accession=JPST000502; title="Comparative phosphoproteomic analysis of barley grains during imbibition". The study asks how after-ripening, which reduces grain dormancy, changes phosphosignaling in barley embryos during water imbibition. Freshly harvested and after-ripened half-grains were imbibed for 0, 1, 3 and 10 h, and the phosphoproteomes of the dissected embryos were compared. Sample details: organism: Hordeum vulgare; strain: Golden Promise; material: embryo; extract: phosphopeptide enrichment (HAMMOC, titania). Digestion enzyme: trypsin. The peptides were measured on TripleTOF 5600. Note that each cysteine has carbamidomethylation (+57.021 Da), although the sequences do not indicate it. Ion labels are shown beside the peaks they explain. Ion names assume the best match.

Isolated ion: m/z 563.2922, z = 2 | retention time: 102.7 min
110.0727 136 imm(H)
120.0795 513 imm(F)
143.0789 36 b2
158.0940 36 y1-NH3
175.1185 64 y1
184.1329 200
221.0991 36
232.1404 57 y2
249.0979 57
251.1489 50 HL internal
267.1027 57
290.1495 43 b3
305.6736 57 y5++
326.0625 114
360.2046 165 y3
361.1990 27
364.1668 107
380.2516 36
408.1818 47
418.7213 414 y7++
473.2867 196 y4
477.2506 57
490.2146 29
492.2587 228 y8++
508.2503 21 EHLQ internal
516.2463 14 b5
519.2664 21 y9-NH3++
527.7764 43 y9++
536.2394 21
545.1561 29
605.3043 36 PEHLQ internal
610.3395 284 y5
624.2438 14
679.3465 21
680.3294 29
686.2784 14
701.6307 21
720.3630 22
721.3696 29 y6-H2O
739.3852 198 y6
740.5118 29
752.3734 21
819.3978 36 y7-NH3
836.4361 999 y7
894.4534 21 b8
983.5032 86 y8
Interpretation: AAFPEHLQGR, probability 0.99
Modifications: none
Elemental formula: C50H76N16O14
Precursor mass error: -2.5 ppm
Bonds covered: 9 of 9
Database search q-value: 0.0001
Precursor neutral mass: 1124.570 Da
Order not fixed by the main ion series: none